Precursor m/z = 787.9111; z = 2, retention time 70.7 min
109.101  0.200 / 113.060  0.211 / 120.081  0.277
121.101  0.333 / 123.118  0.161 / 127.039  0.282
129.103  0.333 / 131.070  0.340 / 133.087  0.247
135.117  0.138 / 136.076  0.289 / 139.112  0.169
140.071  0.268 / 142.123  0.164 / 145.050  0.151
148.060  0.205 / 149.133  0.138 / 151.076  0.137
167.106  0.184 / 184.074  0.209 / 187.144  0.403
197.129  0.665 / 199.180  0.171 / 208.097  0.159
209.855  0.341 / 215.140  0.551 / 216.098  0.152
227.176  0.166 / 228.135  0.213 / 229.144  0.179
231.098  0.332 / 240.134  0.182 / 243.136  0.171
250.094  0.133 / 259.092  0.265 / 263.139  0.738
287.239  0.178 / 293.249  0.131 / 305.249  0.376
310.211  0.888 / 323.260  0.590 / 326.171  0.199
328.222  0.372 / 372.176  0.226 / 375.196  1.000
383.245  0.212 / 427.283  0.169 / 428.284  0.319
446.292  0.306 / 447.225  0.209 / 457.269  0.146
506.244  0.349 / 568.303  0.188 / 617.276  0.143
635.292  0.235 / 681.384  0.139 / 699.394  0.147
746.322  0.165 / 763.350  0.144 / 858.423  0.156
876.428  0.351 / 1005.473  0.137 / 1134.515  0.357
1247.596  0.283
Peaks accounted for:
mz,ion
148.06,y1
506.24,y4
635.29,y5
763.35,y6
876.43,y7
1005.47,y8
1134.52,y9
1247.60,y10
215.14,b2
328.22,b3
699.39,b6
259.09,y2-H2O
617.28,y5-H2O
746.32,y6-NH3
858.42,y7-H2O
197.13,b2-H2O
310.21,b3-H2O
681.38,b6-H2O
187.14,a2
372.18,int(LEE)
457.27,int(TLLE)
Proposed sequence: ITLLEELQEKTEE, probability 99%
PTMs: none; Theoretical neutral mass: 1573.8087 Da; Precursor error: -0.7 ppm; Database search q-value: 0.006; Order not shown by the fragments: I1-T2, K10-E12

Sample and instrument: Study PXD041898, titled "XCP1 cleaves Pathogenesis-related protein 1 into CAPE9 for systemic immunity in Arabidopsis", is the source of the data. Sample origin: Arabidopsis thaliana. Untargeted peptidome profiling of salicylic acid-treated Arabidopsis thaliana wild-type leaves to identify endogenous peptides, including the PR1-derived cytokine CAPE9. Conditions of this sample: material: Leaf; genotype: wild type; treatment: salicylic acid. Digestion of the proteins employed trypsin. Recorded on Q Exactive HF.